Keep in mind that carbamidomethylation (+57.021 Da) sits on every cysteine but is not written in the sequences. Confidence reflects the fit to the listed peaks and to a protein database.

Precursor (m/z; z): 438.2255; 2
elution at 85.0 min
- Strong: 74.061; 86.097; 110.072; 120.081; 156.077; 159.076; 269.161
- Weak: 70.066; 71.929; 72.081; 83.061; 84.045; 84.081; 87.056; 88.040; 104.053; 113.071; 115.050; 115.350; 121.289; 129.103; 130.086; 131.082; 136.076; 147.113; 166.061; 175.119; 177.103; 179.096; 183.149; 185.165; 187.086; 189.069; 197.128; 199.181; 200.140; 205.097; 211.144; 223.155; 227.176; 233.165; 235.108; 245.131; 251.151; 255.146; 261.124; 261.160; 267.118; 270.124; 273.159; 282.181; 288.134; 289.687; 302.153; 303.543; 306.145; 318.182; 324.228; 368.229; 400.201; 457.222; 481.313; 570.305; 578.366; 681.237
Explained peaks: y1 = 156.077 | y2 = 269.161 | y3 = 400.201 | y4 = 457.222 | y5 = 570.305 | b2 = 159.076 | b3 = 306.145 | y2-H2O = 251.151 | b3-H2O = 288.134 | a1 = 74.061 | a2 = 131.082 | GF-CO internal = 177.103 | GM internal = 189.069 | GF internal = 205.097 | FL-CO internal = 233.165 | ML internal = 245.131 | FL internal = 261.160 | LGM internal = 302.153 | GFL internal = 318.182 | imm. L/I = 86.097 | imm. M = 104.053 | imm. H = 110.072 | imm. F = 120.081
Peptide call: TGFLGMLH, 0.99
Modified residues: none
Chemical formula: C40H62N10O10S
Calculated mass: 874.4371 Da
Precursor mass error: -0.8 ppm
Matched intensity: 79%
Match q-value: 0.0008
Taxon: Staphylococcus aureus
Order not fixed by the main ion series: T1-G2

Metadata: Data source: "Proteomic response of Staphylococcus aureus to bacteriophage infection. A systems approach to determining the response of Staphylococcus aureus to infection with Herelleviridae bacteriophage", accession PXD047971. Source species: Staphylococcus aureus. Sample conditions: strain: SA191REV (sequence type 239); material: cells; medium: LB. Digestion of the proteins employed trypsin. Instrument = Q Exactive HF.